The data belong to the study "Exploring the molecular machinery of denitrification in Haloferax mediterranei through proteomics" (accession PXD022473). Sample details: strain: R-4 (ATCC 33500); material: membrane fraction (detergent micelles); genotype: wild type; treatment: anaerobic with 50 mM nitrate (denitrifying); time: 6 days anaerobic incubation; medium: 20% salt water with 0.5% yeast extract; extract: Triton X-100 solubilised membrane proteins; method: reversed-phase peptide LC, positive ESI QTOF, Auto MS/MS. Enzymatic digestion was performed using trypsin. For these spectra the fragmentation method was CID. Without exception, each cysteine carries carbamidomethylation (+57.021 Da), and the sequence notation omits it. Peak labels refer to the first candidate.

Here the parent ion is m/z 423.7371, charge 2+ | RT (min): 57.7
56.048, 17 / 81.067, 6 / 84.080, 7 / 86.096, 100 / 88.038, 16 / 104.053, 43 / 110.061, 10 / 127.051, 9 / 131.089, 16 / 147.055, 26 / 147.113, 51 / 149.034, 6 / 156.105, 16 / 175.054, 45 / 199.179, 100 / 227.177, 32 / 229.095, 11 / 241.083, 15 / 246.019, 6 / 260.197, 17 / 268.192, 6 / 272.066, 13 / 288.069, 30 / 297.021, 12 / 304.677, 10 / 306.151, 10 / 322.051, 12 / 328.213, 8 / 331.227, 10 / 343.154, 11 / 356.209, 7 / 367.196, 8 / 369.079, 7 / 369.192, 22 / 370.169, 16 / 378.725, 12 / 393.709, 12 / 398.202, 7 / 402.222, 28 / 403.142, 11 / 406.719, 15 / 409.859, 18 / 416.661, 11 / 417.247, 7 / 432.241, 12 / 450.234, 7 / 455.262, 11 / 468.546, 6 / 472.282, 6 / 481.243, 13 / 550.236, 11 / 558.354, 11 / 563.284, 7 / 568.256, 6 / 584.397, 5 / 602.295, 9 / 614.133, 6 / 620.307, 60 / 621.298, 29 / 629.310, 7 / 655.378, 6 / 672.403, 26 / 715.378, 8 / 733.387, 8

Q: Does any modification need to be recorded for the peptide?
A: No, none to report.

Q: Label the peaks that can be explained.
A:
* 147.113 = y1 +K
* 260.197 = y2 +L
* 432.241 = y4 +GD
* 563.284 = y5 +M
* 620.307 = y6 +G
* 733.387 = y7 +L
* 367.196 = y7 2+
* 227.177 = b2 +LL
* 602.295 = y6-H2O
* 715.378 = y7-H2O
* 199.179 = a2
* 84.080 = imm. K-NH3
* 86.096 = imm. L/I
* 88.038 = imm. D
* 104.053 = imm. M

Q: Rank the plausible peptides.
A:
* LLGMGDLK (prob. 90%)

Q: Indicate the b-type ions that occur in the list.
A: b2.

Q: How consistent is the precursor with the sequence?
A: The calculated m/z is 423.7413, so the error is -9.9 ppm.